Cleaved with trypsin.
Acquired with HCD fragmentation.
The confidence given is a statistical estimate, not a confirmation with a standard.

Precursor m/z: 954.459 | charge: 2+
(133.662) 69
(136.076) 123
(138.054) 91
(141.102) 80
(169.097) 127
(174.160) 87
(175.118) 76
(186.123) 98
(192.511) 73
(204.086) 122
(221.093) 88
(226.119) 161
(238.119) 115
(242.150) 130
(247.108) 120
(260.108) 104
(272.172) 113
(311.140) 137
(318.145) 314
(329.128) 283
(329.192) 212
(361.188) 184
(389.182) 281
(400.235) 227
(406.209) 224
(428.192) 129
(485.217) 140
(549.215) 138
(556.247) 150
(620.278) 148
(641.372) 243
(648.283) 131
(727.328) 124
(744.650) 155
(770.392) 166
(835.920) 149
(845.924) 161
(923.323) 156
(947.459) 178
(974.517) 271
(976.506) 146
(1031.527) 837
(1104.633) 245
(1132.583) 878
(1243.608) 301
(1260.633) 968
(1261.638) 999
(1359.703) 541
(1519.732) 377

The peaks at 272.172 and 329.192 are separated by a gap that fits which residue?
The observed gap, 57.020, agrees with the residue mass of glycine (G), 57.021.

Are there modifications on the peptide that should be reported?
Modified: yes (carbamidomethylation on C5).

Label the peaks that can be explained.
175.118 y1+ +R; 272.172 y2+ +P; 329.192 y3+ +G; 400.235 y4+ +A; 641.372 y6+ +QI; 974.517 y9+ +GFE; 1031.527 y10+ +G; 1132.583 y11+ +T; 1260.633 y12+ +Q; 1359.703 y13+ +V; 1519.732 y14+ +C(+57.02); 221.093 b2+ +YG; 318.145 b3+ +P; 389.182 b4+ +A; 549.215 b5+ +C(+57.02); 648.283 b6+ +V; 1243.608 y12-NH3+; 361.188 a4+; 141.102 internal PA-CO; 169.097 internal PA; 226.119 internal GPA; 242.150 internal QI; 260.108 internal C(+57.02)V; 329.128 internal PAC(+57.02); 136.076 imm. Y; 1261.638 y12+ M+1

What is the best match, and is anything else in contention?
* YGPAC(+57.02)VQTGGFEQIAGPR (near certain)

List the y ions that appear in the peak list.
y1, y2, y3, y4, y6, y9, y10, y11, y12, y13 and y14.

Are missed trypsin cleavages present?
Zero.

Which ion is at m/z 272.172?
At m/z 272.172: y2+, corresponding to the last 2 residues (PR), charge 1+.

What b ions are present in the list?
b2, b3, b4, b5 and b6.